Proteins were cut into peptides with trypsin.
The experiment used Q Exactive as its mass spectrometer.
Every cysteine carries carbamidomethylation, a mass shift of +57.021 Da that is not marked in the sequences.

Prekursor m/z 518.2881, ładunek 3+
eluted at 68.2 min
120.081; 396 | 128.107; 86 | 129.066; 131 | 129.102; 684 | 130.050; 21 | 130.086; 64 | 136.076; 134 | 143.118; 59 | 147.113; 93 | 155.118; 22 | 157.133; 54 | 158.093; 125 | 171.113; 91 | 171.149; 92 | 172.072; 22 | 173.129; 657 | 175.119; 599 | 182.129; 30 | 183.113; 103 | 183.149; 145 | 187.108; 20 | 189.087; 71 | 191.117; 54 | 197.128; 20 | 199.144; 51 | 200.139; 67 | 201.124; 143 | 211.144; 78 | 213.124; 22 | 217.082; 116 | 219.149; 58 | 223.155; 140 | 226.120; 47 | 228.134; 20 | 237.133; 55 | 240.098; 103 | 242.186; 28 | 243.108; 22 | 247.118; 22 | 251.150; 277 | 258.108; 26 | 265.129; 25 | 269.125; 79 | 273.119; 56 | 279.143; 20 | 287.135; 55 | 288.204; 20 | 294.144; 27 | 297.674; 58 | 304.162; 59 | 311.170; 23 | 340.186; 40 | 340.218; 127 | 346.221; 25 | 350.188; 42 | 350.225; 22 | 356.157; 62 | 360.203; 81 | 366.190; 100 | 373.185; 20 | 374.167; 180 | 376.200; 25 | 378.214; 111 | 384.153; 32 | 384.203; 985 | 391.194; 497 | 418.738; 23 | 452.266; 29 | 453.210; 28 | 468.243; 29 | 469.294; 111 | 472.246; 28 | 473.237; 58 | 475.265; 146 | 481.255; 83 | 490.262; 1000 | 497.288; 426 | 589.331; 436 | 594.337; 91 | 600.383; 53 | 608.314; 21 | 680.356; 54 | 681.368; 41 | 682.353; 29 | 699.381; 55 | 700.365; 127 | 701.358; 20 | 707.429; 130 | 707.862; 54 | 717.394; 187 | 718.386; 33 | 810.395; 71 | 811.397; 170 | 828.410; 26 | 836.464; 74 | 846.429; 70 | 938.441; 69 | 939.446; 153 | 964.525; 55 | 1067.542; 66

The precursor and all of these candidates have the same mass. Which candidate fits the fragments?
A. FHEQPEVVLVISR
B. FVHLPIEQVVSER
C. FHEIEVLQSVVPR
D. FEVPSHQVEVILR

B, FVHLPIEQVVSER. For the b and y ions, the match counts are 1 for A, 15 for B, 1 for C and 5 for D.

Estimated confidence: 99%
Explained peaks: 120.081 imm F, 158.093 y1-NH3, 171.149 internal-VV-CO, 175.119 y1, 183.149 internal-LP-CO, 187.108 internal-VS, 189.087 internal-SE-CO, 199.144 internal-VV, 200.139 internal-QV-CO, 211.144 internal-LP, 217.082 internal-SE, 219.149 a2, 223.155 internal-HL-CO, 228.134 internal-QV, 237.133 internal-VH, 240.098 internal-EQ-H2O, 251.150 internal-HL, 258.108 internal-EQ, 287.135 y2-NH3, 297.674 b5++, 304.162 y2, 340.186 internal-PIE, 366.190 b3-H2O, 373.185 y3-H2O, 374.167 y3-NH3, 384.203 b3, 391.194 y3, 418.738 b7++, 468.243 internal-PIEQ, 469.294 a4, 473.237 y4-NH3, 490.262 y4, 497.288 b4, 589.331 y5, 594.337 b5, 699.381 y6-H2O, 700.365 y6-NH3, 707.429 b6, 717.394 y6, 836.464 b7, 846.429 y7, 964.525 b8